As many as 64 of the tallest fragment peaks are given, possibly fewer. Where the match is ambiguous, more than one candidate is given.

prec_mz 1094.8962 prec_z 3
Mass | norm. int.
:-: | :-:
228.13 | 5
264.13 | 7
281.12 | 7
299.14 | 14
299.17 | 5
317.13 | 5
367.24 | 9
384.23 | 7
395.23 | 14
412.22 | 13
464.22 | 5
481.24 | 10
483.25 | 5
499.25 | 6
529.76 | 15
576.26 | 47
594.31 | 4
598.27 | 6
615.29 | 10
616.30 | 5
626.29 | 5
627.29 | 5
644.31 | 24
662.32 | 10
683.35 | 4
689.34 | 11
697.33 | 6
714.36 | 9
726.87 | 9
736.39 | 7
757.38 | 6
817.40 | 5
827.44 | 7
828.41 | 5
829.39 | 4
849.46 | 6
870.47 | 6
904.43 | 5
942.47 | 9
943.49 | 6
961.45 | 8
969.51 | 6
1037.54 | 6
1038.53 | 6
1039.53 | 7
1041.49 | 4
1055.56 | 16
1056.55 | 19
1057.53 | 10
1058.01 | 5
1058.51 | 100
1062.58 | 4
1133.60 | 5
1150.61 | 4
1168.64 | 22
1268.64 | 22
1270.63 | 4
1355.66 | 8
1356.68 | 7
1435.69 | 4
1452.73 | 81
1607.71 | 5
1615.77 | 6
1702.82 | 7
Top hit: GQLC[Carbamidomethyl]GVVLDLIPSNLSYPSPIPGSQLPSGC[Carbamidomethyl]R as its M+1 isotope (high, 85%) / other (very low, 15%)
Mods: carbamidomethylation on C4 and carbamidomethylation on C30
Monoisotopic mass: 3280.6584 Da
Share of listed intensity explained: 72%
Protein's organism: Homo sapiens
Order taken from the database: G1-L3, C4-V6, P12-L15, P20-I21, P27-R31
Ions assigned: 228.13 [internal-NL], 281.12 [internal-PSN-H2O], 299.14 [internal-PSN], 299.17 [b3], 317.13 [internal-C[Carbamidomethyl]GV], 412.22 [internal-IPSN], 483.25 [internal-PGSQL], 499.25 [internal-PSNLS], 529.76 [y10++], 576.26 [y5], 598.27 [b6-NH3], 615.29 [b6], 662.32 [internal-PSNLSY], 689.34 [y6], 697.33 [b7-NH3], 714.36 [b7], 726.87 [y14++], 817.40 [y7], 827.44 [b8], 904.43 [y8], 942.47 [b9], 961.45 [y9], 1037.54 [b10-H2O], 1038.53 [b10-NH3], 1039.53 [b10-NH3 isotope], 1055.56 [b10], 1057.53 [y20++], 1058.51 [y10], 1168.64 [b11], 1268.64 [y12], 1355.66 [y13], 1435.69 [y14-NH3], 1452.73 [y14], 1615.77 [y15], 1702.82 [y16]

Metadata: Sample from Homo sapiens. Conditions of this sample: material: cell line; strain: JHOS4. Digested with trypsin. Peptide fragmentation: HCD.